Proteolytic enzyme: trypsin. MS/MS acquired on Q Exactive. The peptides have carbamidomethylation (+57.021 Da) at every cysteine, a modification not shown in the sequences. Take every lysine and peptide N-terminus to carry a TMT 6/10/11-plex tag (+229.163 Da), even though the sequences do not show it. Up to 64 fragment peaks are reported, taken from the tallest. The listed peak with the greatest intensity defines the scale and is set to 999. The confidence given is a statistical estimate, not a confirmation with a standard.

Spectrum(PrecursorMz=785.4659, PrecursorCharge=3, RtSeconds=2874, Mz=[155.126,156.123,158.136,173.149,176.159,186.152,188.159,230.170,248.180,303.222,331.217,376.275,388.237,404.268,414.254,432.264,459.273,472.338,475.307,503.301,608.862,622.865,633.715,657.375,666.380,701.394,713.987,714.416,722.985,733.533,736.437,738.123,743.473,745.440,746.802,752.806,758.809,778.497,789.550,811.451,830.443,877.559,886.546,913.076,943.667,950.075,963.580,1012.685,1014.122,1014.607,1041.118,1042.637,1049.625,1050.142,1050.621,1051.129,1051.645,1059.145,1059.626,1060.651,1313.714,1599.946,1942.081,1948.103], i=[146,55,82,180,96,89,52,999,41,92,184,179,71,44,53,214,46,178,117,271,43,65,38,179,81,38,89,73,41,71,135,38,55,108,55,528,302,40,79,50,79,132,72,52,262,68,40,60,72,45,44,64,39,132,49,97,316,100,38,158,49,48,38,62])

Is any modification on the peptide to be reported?
Yes, the peptide carries phosphorylation on S9.

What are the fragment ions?
y1 = 376.28; y2 = 733.53; y4 = 943.67; y4++ = 472.34; b1 = 331.22; b2 = 432.26; b3 = 503.30; b5 = 701.39; b6 = 830.44; b8++ = 622.87; y5-H3PO4 = 1012.69; y7-H3PO4++ = 713.99; y10-H3PO4++ = 877.56; y11-H3PO4++ = 913.08; b2-H2O = 414.25; b9-H3PO4++ = 657.38; a1 = 303.22; a2 = 404.27; a3 = 475.31; parent-H3PO4+++ = 752.81; tag ion = 230.17

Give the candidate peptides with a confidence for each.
{"TTAPTEGKS[Phospho]PLKK": "very strong"}

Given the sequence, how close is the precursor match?
The deviation from the calculated m/z of 785.4671 is -1.5 ppm.

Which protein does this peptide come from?
RNA-binding protein 15 (RBM15, Q96T37), residues 733 to 745.

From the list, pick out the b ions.
b1, b2, b3, b5, b6 and b8.

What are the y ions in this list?
y1, y2 and y4.